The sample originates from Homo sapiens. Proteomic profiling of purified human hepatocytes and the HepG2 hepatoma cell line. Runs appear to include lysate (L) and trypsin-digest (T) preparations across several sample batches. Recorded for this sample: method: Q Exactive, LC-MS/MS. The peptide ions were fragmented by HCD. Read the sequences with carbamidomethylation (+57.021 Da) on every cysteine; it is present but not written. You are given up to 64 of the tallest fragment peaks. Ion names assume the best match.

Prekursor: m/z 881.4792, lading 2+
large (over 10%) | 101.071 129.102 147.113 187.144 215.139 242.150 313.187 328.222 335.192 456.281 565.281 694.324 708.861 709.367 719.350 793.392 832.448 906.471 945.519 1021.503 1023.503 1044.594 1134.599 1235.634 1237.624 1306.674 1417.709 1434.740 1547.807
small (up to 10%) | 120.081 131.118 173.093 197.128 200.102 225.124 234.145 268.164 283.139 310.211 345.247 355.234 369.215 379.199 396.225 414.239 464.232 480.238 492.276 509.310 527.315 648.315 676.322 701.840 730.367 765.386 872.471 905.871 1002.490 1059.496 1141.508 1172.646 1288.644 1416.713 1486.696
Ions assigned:
101.071 immonium Q
129.102 y1-H2O
147.113 y1
173.093 int. AT
187.144 a2
197.128 b2-H2O
200.102 int. QA
215.139 b2
234.145 y2
242.150 int. LQ
310.211 b3-H2O
313.187 int. LQA
328.222 b3
335.192 y3
355.234 int. LLQ
456.281 b4
464.232 y4
509.310 b5-H2O
527.315 b5
565.281 y5
694.324 y6
708.861 y13-H2O(2+)
709.367 y13-H2O(2+) isotope
793.392 y7
872.471 prec-H2O(2+)
906.471 y8
1021.503 y9
1134.599 y10
1235.634 y11
1306.674 y12
1416.713 y13-H2O
1417.709 y13-NH3
1434.740 y13
1547.807 y14
Best candidate: TLLQATLDIVETETSK, near certain, 99%
Modified residues: none | Mass error: +1.8 ppm | Taxon: Homo sapiens